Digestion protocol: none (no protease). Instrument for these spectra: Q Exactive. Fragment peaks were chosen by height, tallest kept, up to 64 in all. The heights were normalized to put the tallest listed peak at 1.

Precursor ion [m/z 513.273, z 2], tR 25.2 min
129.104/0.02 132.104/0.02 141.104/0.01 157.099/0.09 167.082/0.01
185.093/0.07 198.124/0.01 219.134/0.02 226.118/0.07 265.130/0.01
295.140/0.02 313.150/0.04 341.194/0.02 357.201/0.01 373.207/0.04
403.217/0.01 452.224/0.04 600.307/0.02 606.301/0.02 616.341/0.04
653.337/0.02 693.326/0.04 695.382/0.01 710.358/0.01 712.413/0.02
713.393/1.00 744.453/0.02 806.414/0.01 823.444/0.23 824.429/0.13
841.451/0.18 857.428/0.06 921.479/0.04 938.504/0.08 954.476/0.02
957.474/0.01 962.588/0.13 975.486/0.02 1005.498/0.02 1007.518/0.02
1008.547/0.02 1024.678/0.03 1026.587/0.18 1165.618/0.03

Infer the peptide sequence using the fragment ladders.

For the precursor at m/z 513.273 in charge state 2+, the neutral mass is 1024.531 Da.

y ladder as read from the C-terminus, with water plus a proton (19.018) as the base:
y1 132.104: +113.086 = L/I
y2 219.134: +87.030 = S
y4 373.207: +154.073 = a gap consistent with G + P
y6 616.341: +243.134 = a gap consistent with D + K, or R + S
y7 713.393: +97.052 = P
y8 841.451: +128.058 = Q
y9 938.504: +97.053 = P
From the last y ion to the intact peptide (MH+): 87.03 = S

Starting from a proton (1.007), the b series reads from the N-terminus:
b2 185.093: +184.086 = a gap consistent with P + S
b3 313.150: +128.057 = Q
b? 653.337: +340.187 = an unread stretch

Putting the steps together: SPQP(243.134 Da)(154.073 Da)SL. This is not a full sequence. L stands for leucine or isoleucine, which have the same mass.

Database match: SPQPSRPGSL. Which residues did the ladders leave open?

SR accounts for the 243.134 gap (calc. 243.133).
PG accounts for the 154.073 gap (calc. 154.074).
Calculated mass 1024.530 Da; observed 1024.531 Da.

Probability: 98%
Identified fragments: y1 = 132.104, a2 = 157.099, b2-H2O = 167.082, b2 = 185.093, int(PQ-CO) = 198.124, y2 = 219.134, int(PQ) = 226.118, b3-H2O = 295.140, b3 = 313.150, int(PSR) = 341.194, y7++ = 357.201, y4 = 373.207, y6 = 616.341, b6 = 653.337, y7-H2O = 695.382, y7 = 713.393, y8-H2O = 823.444, y8-NH3 = 824.429, y8 = 841.451, y9-NH3 = 921.479, y9 = 938.504